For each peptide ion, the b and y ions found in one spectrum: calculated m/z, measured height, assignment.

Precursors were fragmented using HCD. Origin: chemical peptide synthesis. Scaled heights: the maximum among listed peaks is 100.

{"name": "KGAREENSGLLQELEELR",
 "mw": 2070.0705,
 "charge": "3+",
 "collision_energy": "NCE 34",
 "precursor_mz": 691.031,
 "peak_mz": [175.12, 288.20, 330.19, 393.20, 413.26, 417.25, 436.71, 458.74, 465.23, 521.77, 542.30, 546.29, 578.31, 642.34, 659.37, 671.35, 706.86, 785.39, 788.41, 827.92, 872.42, 916.47, 929.44, 972.00, 1029.56, 1042.53, 1142.64, 1155.61, 1199.66],
 "intensity": [35, 45, 3, 6, 2, 26, 6, 2, 60, 73, 4, 40, 20, 14, 69, 8, 7, 10, 94, 2, 4, 100, 54, 13, 46, 46, 4, 15, 4],
 "ion": ["y1", "y2", "y5^2", "b7^2", "b4", "y3", "b8^2", "y7^2", "b9^2", "b10^2", "b5", "y4", "b11^2", "b12^2", "y5", "b6", "b13^2", "b7", "y6", "b15^2", "b8", "y7", "b9", "y17^2", "y8", "b10", "y9", "b11", "y10"]}

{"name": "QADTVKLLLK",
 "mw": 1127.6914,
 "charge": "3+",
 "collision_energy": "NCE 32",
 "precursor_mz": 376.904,
 "peak_mz": [147.11, 200.10, 243.69, 260.20, 307.73, 315.13, 357.27, 373.28, 407.79, 416.18, 465.31, 486.36, 500.82, 614.46, 713.53, 756.43, 814.58, 929.60],
 "intensity": [100, 2, 1, 65, 8, 1, 9, 37, 17, 1, 17, 50, 6, 51, 14, 1, 4, 1],
 "ion": ["y1", "b2", "y4^2", "y2", "y5^2", "b3", "y6^2", "y3", "y7^2", "b4", "y8^2", "y4", "y9^2", "y5", "y6", "b7", "y7", "y8"]}

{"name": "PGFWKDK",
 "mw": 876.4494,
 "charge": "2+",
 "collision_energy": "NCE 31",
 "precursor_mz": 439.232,
 "peak_mz": [147.11, 155.08, 262.14, 302.15, 362.19, 366.18, 390.23, 390.71, 488.23, 576.31, 616.32, 723.38, 780.40],
 "intensity": [27, 47, 27, 29, 3, 4, 31, 4, 8, 34, 4, 26, 100],
 "ion": ["y1", "b2", "y2", "b3", "y5^2", "b6^2", "y3", "y6^2", "b4", "y4", "b5", "y5", "y6"]}

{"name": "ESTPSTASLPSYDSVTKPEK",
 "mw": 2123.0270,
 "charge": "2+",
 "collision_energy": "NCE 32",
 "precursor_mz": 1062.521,
 "peak_mz": [147.11, 217.08, 276.16, 318.13, 373.21, 501.30, 602.35, 603.26, 625.82, 682.36, 701.42, 761.33, 788.45, 811.92, 855.43, 874.42, 903.48, 903.96, 954.48, 1066.54, 1153.57, 1250.63, 1363.71, 1450.74, 1521.78, 1622.83, 1709.86, 1806.91],
 "intensity": [5, 1, 2, 2, 33, 8, 11, 2, 4, 2, 2, 2, 12, 1, 1, 2, 5, 9, 1, 4, 4, 100, 11, 19, 9, 5, 3, 5],
 "ion": ["y1", "b2", "y2", "b3", "y3", "y4", "y5", "b6", "y11^2", "y12^2", "y6", "b8", "y7", "y15^2", "y16^2", "b9", "y8", "y17^2", "y18^2", "y9", "y10", "y11", "y12", "y13", "y14", "y15", "y16", "y17"]}

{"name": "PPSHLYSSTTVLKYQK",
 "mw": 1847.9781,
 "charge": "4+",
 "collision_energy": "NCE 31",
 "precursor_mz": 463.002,
 "peak_mz": [147.11, 195.11, 210.11, 266.65, 275.17, 282.14, 283.67, 340.21, 348.18, 389.74, 391.70, 419.20, 438.23, 440.27, 485.74, 490.79, 523.29, 532.29, 534.31, 536.26, 552.30, 566.33, 577.82, 584.65, 659.36, 679.41, 695.35, 715.90, 778.48, 782.38, 869.42, 879.53, 970.46, 980.58, 1067.61, 1071.51, 1154.64],
 "intensity": [33, 7, 18, 8, 15, 5, 5, 10, 12, 8, 18, 100, 57, 12, 8, 10, 5, 40, 18, 5, 12, 63, 35, 18, 28, 82, 12, 5, 25, 8, 8, 23, 8, 10, 8, 7, 5],
 "ion": ["y1", "b2", "b4^2", "b5^2", "y2", "b3", "y4^2", "y5^2", "b6^2", "y6^2", "b7^2", "b4", "y3", "y7^2", "b9^2", "y8^2", "y13^3", "b5", "y9^2", "b10^2", "y14^3", "y4", "y10^2", "y15^3", "y11^2", "y5", "b6", "y12^2", "y6", "b7", "b8", "y7", "b9", "y8", "y9", "b10", "y10"]}

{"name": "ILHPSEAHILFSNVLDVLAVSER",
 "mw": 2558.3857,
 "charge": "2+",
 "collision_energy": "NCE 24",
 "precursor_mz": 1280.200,
 "peak_mz": [175.12, 364.23, 391.19, 490.26, 561.30, 674.38, 677.36, 748.40, 773.45, 885.46, 888.48, 998.54, 1001.56, 1050.06, 1098.59, 1100.63, 1111.63, 1167.12, 1223.66, 1258.69, 1301.71, 1345.73, 1448.77, 1558.84, 1561.86, 1671.92, 1674.94, 1786.95, 1812.00, 1883.04],
 "intensity": [12, 43, 25, 8, 11, 12, 15, 19, 37, 22, 6, 35, 8, 3, 100, 3, 21, 57, 4, 11, 24, 3, 24, 4, 33, 3, 11, 12, 16, 6],
 "ion": ["y1", "b3", "y3", "y4", "y5", "y6", "b6", "b7", "y7", "b8", "y8", "b9", "y9", "y19^2", "y20^2", "y10", "b10", "y21^2", "y22^2", "b11", "y12", "b12", "y13", "b14", "y14", "b15", "y15", "b16", "y16", "y17"]}

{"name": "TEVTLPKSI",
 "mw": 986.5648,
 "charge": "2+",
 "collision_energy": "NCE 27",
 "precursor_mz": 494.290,
 "peak_mz": [132.10, 219.13, 231.10, 330.17, 347.23, 379.24, 431.21, 444.28, 544.30, 557.37, 658.41, 757.48, 856.48, 886.52],
 "intensity": [2, 5, 100, 13, 4, 3, 6, 85, 2, 19, 39, 52, 2, 2],
 "ion": ["y1", "y2", "b2", "b3", "y3", "y7^2", "b4", "y4", "b5", "y5", "y6", "y7", "b8", "y8"]}

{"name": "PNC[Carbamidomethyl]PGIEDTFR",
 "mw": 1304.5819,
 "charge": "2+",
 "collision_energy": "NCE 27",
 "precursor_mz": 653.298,
 "peak_mz": [175.12, 212.10, 372.13, 423.24, 467.74, 469.19, 538.26, 547.75, 604.77, 639.29, 667.30, 780.39, 837.41, 883.36, 934.46, 1094.49, 1208.54],
 "intensity": [2, 31, 47, 9, 13, 1, 6, 23, 2, 2, 15, 4, 14, 2, 100, 26, 10],
 "ion": ["y1", "b2", "b3", "y3", "y8^2", "b4", "y4", "y9^2", "y10^2", "b6", "y5", "y6", "y7", "b8", "y8", "y9", "y10"]}

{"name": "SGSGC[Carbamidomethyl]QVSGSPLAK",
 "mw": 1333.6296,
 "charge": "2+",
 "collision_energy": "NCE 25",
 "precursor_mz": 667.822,
 "peak_mz": [145.06, 147.11, 218.15, 232.09, 289.11, 331.23, 428.29, 443.75, 449.14, 515.32, 523.77, 552.28, 572.34, 577.20, 595.80, 624.31, 659.37, 676.27, 758.44, 763.30, 820.33, 886.50, 907.36, 1046.53, 1103.55, 1117.49, 1188.53, 1190.58],
 "intensity": [3, 9, 13, 4, 3, 2, 32, 1, 10, 6, 11, 6, 28, 12, 12, 5, 100, 25, 46, 6, 2, 28, 7, 9, 9, 4, 5, 2],
 "ion": ["b2", "y1", "y2", "b3", "b4", "y3", "y4", "y9^2", "b5", "y5", "y10^2", "y11^2", "y6", "b6", "y12^2", "y13^2", "y7", "b7", "y8", "b8", "b9", "y9", "b10", "y10", "y11", "b12", "b13", "y12"]}

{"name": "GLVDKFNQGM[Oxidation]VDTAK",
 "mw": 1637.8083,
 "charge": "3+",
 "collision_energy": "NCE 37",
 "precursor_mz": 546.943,
 "peak_mz": [147.11, 171.11, 218.15, 270.18, 319.20, 369.18, 385.21, 434.22, 533.29, 627.81, 660.37, 680.33, 685.32, 734.86, 737.35, 774.41, 865.41, 959.49, 979.45, 1126.52],
 "intensity": [64, 100, 43, 7, 75, 6, 4, 56, 50, 21, 8, 18, 26, 13, 61, 7, 16, 2, 31, 25],
 "ion": ["y1", "b2", "y2", "b3", "y3", "y7^2", "b4", "y4", "y5", "y11^2", "b6", "y6", "y12^2", "y13^2", "y7", "b7", "y8", "b9", "y9", "y10"]}

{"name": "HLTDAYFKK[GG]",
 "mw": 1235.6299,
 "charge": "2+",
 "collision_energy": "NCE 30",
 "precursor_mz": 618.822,
 "peak_mz": [251.15, 261.16, 352.20, 389.25, 467.22, 536.32, 538.26, 699.38, 701.33, 770.42, 848.39, 885.45, 976.49, 986.49, 1099.58],
 "intensity": [100, 39, 9, 44, 8, 25, 9, 13, 17, 17, 15, 12, 8, 91, 28],
 "ion": ["b2", "y1", "b3", "y2", "b4", "y3", "b5", "y4", "b6", "y5", "b7", "y6", "b8", "y7", "y8"]}

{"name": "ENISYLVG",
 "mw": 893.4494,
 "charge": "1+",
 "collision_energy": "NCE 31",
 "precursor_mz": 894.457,
 "peak_mz": [244.09, 357.18, 444.21, 607.27, 720.36, 819.42],
 "intensity": [100, 56, 16, 26, 29, 6],
 "ion": ["b2", "b3", "b4", "b5", "b6", "b7"]}